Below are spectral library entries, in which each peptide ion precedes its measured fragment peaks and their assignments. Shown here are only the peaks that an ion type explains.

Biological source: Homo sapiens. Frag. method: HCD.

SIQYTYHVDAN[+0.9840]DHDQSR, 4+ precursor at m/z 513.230
(101.072) 1267 "imm Q"
(110.072) 5815 "imm H"
(112.087) 268 "imm R-NH3"
(136.076) 4534 "imm Y"
(158.093) 193 "y1-NH3"
(173.129) 10000 "a2"
(175.120) 1263 "y1"
(201.124) 1017 "b2"
(209.140) 1428 "int(HV-CO)"
(216.099) 210 "int(QS)"
(237.137) 547 "int(HV)"
(253.093) 798 "int(DH)"
(262.149) 527 "y2"
(273.135) 193 "int(YH-CO)"
(301.129) 862 "int(YH)"
(321.653) 1219 "y5^2"
(379.163) 669 "y6^2"
(390.210) 2316 "y3"
(402.180) 876 "int(TYH)"
(436.682) 255 "y7^2"
(472.199) 406 "y8^2"
(505.239) 2485 "y4"
(515.223) 212 "int(YHVD)"
(529.713) 930 "y9^2"
(570.243) 368 "y10-H2O^2"
(579.247) 1130 "y10^2"
(639.271) 257 "y11-NH3^2"
(642.298) 1812 "y5"
(647.289) 328 "b11^2"
(647.781) 401 "y11^2"
(872.351) 317 "y7"
(943.383) 717 "y8"
(1058.412) 1140 "y9"
(1157.484) 341 "y10"
Probability correct: 0.99